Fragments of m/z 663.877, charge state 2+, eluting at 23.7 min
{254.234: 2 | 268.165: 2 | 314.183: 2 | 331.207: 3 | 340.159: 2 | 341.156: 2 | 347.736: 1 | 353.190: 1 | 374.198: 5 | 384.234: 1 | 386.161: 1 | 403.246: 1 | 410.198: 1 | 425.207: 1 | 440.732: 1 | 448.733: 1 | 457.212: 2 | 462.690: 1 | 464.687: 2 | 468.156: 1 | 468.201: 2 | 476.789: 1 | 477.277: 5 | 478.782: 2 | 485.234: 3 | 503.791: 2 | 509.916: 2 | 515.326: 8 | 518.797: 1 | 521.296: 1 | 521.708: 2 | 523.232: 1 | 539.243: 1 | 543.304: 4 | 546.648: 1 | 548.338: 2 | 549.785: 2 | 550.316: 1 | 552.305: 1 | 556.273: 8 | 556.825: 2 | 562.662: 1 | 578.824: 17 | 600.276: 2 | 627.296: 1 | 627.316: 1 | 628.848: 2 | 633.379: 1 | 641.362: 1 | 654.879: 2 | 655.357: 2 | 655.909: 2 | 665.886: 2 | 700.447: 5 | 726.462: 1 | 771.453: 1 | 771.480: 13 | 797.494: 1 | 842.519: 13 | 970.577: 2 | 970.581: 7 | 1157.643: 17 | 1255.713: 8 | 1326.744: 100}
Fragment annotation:
- 314.183: y3-NH3
- 331.207: y3
- 384.234: y4-H2O
- 468.201: b5-NH3
- 477.277: y9-NH3 2+
- 485.234: b5
- 515.326: y5
- 539.243: b6-NH3
- 543.304: y10 2+
- 556.273: b6
- 578.824: y11 2+
- 627.316: b7
- 654.879: parent-H2O 2+
- 655.357: parent-NH3 2+
- 700.447: y6
- 771.480: y7
- 842.519: y8
- 970.581: y9
- 1255.713: y12
- 1326.744: parent
Sequences that fit:
1. AVADQAAK[+57.0215]IAGVR (prob. 90%)
Modified residues: carbamidomethylation on K8; Elemental formula: C56H99N19O18; Calculated monoisotopic mass: 1325.7415 Da; Bond coverage: 9 of 12; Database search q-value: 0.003; From protein: Electron transfer flavoprotein subunit alpha (CCNA_00763, A0A0H3C7R1); Protein positions: 43-55

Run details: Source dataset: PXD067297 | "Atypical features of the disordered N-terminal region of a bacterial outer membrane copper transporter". Organism: Caulobacter vibrioides NA1000. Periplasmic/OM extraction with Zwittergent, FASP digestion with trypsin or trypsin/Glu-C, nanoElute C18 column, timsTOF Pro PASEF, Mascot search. Recorded for this sample: strain: NA1000; medium: PYE. The proteins underwent trypsin digestion. The measurements were made on timsTOF Pro.